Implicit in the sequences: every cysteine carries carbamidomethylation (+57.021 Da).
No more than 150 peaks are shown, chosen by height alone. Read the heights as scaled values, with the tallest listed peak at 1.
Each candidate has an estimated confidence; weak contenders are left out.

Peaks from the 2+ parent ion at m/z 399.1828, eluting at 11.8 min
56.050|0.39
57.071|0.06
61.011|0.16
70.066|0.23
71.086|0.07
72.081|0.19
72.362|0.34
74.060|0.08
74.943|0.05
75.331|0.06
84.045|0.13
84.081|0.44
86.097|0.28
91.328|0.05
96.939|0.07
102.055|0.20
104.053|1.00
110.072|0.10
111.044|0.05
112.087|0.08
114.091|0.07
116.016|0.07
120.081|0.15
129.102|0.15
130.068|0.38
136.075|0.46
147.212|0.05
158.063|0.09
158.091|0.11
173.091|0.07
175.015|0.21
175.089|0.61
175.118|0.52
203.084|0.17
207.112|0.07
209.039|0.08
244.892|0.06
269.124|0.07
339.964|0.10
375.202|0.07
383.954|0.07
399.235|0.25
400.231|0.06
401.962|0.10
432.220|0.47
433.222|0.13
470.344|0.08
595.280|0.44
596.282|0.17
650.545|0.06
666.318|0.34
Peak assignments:
y1 +R: 175.118
y3 +AE: 375.202
y4 +G: 432.220
y5 +Y: 595.280
y6 +A: 666.318
b2 +MA: 203.084
y1-17: 158.091
a2: 175.089
Imm-E-18: 84.045
Imm-E: 102.055
Imm-M: 104.053
Imm-R-17: 112.087
Imm-Y: 136.075
y4 13C: 433.222
y5 13C: 596.282
Candidate: MAYGAER, high, 99%
Chemical formula: C33H52N10O11S | Theoretical neutral mass: 796.3538 Da | Precursor error: -3.4 ppm | Explained intensity: 50% | Bond coverage: 5 of 6 | Source protein: C-methyltransferase (NITMOv2_3502, A0A0K2GGB2) | Residues: 164-170 | Organism: Nitrospira moscoviensis | Neutral mass: 796.351 Da

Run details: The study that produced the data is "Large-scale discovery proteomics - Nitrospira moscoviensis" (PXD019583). Source species: Nitrospira moscoviensis. The sample: run type: fraction series; strain: M-1; genome: NZ_CP011801.1; material: cells; medium: NOB mineral salts medium with nitrite; setting: membrane bioreactor, steady state; extract: soluble protein fraction, high pH reversed-phase fractionated; fraction: high pH fraction 8. Protein cleavage by trypsin. Spectra from Q Exactive.